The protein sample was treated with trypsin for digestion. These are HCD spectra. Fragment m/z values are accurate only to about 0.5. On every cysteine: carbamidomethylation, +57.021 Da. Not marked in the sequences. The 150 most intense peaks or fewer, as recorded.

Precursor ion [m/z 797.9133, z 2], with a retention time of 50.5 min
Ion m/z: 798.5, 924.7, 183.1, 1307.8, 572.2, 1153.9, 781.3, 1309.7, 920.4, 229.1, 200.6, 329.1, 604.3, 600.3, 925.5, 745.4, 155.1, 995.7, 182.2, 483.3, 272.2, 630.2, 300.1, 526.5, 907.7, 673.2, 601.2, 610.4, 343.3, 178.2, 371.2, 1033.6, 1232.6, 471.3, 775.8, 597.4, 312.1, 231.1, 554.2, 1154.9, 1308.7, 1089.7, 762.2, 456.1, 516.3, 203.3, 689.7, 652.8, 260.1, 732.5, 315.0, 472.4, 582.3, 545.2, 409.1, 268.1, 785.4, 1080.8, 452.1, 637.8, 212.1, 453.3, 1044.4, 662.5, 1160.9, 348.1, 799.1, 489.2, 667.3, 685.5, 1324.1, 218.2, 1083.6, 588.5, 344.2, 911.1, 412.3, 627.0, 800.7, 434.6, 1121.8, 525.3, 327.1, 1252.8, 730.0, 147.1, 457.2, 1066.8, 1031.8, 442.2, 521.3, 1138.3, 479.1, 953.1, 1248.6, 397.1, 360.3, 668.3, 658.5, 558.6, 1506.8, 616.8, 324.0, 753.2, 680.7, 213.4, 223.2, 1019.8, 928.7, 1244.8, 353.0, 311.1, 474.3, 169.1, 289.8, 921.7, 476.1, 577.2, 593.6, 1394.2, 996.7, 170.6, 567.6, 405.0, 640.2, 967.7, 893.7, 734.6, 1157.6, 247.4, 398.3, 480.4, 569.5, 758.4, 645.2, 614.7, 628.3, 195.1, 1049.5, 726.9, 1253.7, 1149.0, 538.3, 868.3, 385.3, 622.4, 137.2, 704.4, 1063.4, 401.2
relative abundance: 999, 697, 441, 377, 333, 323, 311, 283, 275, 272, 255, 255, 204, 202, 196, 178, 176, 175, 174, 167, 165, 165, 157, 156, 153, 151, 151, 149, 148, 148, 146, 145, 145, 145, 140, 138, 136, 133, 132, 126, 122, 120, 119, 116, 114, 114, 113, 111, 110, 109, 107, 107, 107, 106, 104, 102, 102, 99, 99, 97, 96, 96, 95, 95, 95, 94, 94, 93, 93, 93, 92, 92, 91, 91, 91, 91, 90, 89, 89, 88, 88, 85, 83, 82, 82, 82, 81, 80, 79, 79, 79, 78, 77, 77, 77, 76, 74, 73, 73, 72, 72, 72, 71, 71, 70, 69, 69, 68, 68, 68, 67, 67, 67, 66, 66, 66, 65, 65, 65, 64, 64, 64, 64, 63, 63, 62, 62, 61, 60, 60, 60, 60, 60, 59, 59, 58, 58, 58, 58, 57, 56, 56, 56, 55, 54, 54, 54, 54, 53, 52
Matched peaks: 924.7 [y8], 995.7 [y9 +A], 1066.8 [y10 +A], 1153.9 [y11 +S], 1252.8 [y12 +V], 272.2 [b3 +AEA], 343.3 [b4 +A], 442.2 [b5 +V], 600.3 [b7 +SA], 1307.8 [b14], 183.1 [b2-H2O], 582.3 [b7-H2O or y5-NH3], 1154.9 [y11+i], 1253.7 [y12+i], 1308.7 [b14+i]
Putative IDs: {"AEAAVSAAPNNPDVLR": 0.99}
PTMs: none | Formula: C67H111N21O24 | Monoisotopic mass: 1593.8111 Da | Precursor mass error: +0.6 ppm | Protein match: Tetratricopeptide repeat protein (DR_0121, Q9RY30) | Species: Deinococcus radiodurans | Precursor neutral mass: 1593.812 Da